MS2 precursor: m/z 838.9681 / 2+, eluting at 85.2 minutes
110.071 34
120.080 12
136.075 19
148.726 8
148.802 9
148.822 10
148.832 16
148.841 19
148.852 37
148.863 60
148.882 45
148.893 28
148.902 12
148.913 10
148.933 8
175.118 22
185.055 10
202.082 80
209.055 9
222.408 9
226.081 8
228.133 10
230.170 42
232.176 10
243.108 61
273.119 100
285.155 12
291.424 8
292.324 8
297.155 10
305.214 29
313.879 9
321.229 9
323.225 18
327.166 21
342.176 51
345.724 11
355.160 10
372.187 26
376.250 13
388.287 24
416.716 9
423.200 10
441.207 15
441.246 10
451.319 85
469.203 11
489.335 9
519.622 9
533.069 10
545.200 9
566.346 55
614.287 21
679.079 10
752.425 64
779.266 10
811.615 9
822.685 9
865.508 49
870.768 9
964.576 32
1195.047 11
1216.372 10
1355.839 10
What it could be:
1. SNAVNQVVLWDK[+304.2071]: 99%
PTMs: a TMTpro tag on K12; Mass error: -0.1 ppm; Explained intensity: 45%; Bond coverage: 9 of 11; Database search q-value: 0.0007; Organism: Mus musculus
Peak annotations: 185.055: b2-NH3 | 202.082: b2 | 273.119: b3 | 285.155: internal-NAV | 305.214: cleaved tag | 342.176: internal-VNQ | 355.160: b4-NH3 | 372.187: b4 | 441.246: internal-VNQV | 451.319: y1 | 469.203: b5-NH3 | 566.346: y2 | 614.287: b6 | 752.425: y3 | 865.508: y4 | 964.576: y5

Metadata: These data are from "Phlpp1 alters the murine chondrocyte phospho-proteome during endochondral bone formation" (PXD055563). The sample comes from Mus musculus. Sample details: material: chondrocytes; extract: total protein (unenriched); fraction: 02. Proteolytic enzyme: trypsin. Note that the instrument was Orbitrap Fusion Lumos.